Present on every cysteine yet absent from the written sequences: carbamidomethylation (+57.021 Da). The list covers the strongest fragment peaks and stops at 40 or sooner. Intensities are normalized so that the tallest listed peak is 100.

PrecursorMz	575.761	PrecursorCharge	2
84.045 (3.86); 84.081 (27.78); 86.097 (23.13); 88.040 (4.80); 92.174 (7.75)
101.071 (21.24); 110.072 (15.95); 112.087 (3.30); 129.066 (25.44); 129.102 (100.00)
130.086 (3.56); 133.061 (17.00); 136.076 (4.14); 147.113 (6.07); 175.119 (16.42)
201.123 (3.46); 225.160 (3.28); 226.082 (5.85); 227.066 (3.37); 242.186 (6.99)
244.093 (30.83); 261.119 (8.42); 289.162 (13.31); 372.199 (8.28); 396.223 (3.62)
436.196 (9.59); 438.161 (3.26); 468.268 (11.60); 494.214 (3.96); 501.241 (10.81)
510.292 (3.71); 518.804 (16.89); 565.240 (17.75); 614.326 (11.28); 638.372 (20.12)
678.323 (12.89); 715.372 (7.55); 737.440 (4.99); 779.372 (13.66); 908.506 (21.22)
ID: GADQTLEM(ox)GGR
Confidence: 99%
Alternatives: nothing close
Elemental formula: C44H75N15O19S; Monoisotopic mass: 1149.5084 Da; Bond coverage: 8 of 10; Species: Aliivibrio salmonicida
Fragment matches:
84.045: immonium E-18
86.097: immonium L/I
88.040: immonium D
101.071: a2
112.087: immonium R-17
129.066: b2
175.119: y1
226.082: b3-18
244.093: b3
289.162: y3
372.199: y4-64
436.196: y4
501.241: y5-64
565.240: y5
614.326: y6-64
678.323: y6
715.372: y7-64
779.372: y7
Another precursor seems to contribute: LKGNVGIGHVR [z=2] - b2 242.186, y4 468.268, y6 638.372, y7 737.440, y9 908.506

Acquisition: The sample was obtained from Aliivibrio salmonicida LFI1238. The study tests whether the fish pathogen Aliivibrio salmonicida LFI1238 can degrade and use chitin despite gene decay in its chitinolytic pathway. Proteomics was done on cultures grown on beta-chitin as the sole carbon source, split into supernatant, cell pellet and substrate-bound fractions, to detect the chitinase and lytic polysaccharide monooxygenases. The sample: strain: LFI1238; medium: minimal medium with 1% beta-chitin as sole carbon source; time: mid-exponential phase. Enzyme: trypsin. Mass spectrometer Q Exactive, fragmentation HCD.